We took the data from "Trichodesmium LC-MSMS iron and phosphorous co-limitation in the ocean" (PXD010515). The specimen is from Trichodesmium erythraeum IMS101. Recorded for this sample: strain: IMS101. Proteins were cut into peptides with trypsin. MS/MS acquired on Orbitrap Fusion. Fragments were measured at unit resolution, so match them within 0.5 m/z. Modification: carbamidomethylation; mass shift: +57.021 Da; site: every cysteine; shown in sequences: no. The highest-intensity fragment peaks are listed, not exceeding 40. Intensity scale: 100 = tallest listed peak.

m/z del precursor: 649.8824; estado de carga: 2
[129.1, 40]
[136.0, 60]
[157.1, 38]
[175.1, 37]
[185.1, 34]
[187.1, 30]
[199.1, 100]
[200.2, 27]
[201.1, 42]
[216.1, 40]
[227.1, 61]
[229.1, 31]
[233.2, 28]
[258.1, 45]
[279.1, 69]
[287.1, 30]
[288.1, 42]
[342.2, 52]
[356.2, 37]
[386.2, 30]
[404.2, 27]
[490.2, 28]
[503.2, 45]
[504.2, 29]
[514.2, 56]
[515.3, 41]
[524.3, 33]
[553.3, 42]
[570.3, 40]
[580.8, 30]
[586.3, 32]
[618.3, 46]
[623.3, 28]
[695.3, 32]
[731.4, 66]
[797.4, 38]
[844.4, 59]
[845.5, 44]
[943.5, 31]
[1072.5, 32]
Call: LLEVLLDVEQK, confident
Mods: none
Molecular formula: C59H103N13O19
Precursor error: +0.7 ppm
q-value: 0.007
Measured neutral mass: 1297.750 Da
What each peak is: 404.2 y_3, 503.2 y_4, 618.3 y_5, 731.4 y_6, 844.4 y_7, 943.5 y_8, 1072.5 y_9, 227.1 b_2, 356.2 b_3, 129.1 y_1-H2O, 199.1 a_2